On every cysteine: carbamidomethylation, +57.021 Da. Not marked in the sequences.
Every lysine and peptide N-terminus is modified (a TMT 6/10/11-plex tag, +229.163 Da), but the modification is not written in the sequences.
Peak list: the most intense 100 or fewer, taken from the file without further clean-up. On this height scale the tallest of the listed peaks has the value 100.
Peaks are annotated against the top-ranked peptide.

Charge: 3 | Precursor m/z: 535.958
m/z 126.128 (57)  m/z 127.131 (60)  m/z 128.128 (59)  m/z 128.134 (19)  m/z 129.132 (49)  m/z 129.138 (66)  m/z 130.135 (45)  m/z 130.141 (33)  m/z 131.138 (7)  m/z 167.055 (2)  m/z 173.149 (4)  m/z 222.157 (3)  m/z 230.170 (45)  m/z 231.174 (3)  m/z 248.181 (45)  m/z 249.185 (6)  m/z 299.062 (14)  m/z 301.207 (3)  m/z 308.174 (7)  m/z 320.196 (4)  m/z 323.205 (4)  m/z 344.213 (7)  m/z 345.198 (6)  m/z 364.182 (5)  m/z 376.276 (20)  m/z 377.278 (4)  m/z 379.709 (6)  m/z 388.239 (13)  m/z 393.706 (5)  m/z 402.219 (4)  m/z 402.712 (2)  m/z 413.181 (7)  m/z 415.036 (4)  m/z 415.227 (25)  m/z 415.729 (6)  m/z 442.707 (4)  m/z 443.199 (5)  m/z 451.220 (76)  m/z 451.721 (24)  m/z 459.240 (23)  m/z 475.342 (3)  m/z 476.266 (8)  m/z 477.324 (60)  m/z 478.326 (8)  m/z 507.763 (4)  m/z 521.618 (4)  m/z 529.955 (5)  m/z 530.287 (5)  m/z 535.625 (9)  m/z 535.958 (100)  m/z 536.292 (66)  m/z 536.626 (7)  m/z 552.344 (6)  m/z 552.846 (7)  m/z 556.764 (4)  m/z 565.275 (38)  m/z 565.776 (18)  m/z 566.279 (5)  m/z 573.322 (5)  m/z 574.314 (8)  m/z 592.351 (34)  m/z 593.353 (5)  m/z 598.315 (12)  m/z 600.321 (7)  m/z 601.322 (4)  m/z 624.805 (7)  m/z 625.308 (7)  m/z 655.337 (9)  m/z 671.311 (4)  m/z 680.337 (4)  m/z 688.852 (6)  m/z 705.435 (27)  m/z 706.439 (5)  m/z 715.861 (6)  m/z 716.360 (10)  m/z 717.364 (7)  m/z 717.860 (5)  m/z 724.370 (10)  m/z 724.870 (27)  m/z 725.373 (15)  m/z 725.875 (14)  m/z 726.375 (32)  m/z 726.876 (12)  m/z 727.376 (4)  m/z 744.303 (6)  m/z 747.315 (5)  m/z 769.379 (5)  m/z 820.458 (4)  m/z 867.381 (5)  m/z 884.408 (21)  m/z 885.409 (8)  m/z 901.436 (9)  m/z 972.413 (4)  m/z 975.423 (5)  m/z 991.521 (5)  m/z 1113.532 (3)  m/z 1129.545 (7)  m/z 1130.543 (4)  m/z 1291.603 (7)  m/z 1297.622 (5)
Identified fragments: 376.276 y1 +K, 477.324 y2 +T, 592.351 y3 +D, 705.435 y4 +L, 820.458 y5 +D, 991.521 y7 +GN, 574.314 y8++ +R, 344.213 b1 +N, 459.240 b2 +D, 308.174 b3++ +R, 393.706 b5++ +GN, 901.436 b6 +D, 451.220 b6++, 507.763 b7++ +L, 1129.545 b8 +D, 565.275 b8++, 402.219 y5-NH3++, 598.315 b3-NH3, 655.337 b4-NH3, 769.379 b5-NH3, 884.408 b6-NH3, 442.707 b6-NH3++, 556.764 b8-NH3++, 529.955 parent-H2O+++, 535.958 parent+++, 443.199 internal DRGN, 230.170 cleaved tag, 126.128 reporter, 127.131 reporter, 128.128 reporter, 128.134 reporter, 129.132 reporter, 129.138 reporter, 130.135 reporter, 130.141 reporter, 131.138 reporter, 231.174 cleaved tag 13C, 377.278 y1 13C, 451.721 b6++ 13C, 478.326 y2 13C, 530.287 parent-H2O+++ 13C, 536.292 parent+++ 13C, 536.626 parent+++ 13C2, 565.776 b8++ 13C, 566.279 b8++ 13C2, 593.353 y3 13C, 706.439 y4 13C, 885.409 b6-NH3 13C, 1130.543 b8 13C
Peptide: NDRGNDLDTK (0.99)
Molecular formula: C60[13C]8H114N18[15N]2O24 | Monoisotopic mass: 1604.8524 Da | Explained intensity: 72% | Backbone bonds with an ion: 8 of 9 | Organism: Homo sapiens

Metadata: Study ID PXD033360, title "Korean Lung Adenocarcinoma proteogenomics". The specimen is from Homo sapiens. Recorded for this sample: material: lung tissue; clinical group: never-smoker lung adenocarcinoma without EGFR or ALK alteration; extract: tryptic peptides, high-pH reversed-phase fraction, global proteome; fraction: 17. Proteins were proteolysed with trypsin. Mass spectrometer: Q Exactive. Fragmentation method: HCD.